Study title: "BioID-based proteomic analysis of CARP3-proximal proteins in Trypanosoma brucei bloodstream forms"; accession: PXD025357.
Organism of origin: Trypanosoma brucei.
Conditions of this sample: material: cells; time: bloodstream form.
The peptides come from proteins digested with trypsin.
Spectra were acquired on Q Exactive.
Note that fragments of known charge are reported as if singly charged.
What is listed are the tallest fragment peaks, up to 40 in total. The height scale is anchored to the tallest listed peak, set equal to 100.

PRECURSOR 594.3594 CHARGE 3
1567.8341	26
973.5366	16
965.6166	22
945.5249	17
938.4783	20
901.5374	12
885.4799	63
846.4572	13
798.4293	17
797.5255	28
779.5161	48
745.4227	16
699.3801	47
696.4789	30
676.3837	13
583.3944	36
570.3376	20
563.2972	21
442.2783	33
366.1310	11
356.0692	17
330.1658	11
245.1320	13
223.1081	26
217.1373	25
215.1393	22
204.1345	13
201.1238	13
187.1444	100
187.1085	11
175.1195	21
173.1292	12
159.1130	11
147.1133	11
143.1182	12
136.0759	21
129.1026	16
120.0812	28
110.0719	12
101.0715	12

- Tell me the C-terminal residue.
  Arginine, symbol R.

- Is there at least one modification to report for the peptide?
  None.

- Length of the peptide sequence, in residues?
  Its length is 16 residues.

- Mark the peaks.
  175.1195 [y1]; 442.2783 [y4]; 570.3376 [y5]; 699.3801 [y6]; 885.4799 [y8]; 583.3944 [b5]; 696.4789 [b6]; 797.5255 [b7]; 779.5161 [b7-H2O]; 965.6166 [b9-H2O]; 101.0715 [Imm-Q]

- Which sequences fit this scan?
  - RLVTILTVSVEQPGLR (prob. 99%)

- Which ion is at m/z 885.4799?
  m/z 885.4799 = y8; the last 8 residues (SVEQPGLR), charge 1+.

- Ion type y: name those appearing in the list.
  y1, y4, y5, y6 and y8.

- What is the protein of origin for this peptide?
  Flagellar attachment zone protein 1 conserved domain-containing protein (TB927.1.4310, Q4GYE7), residues 990 to 1005.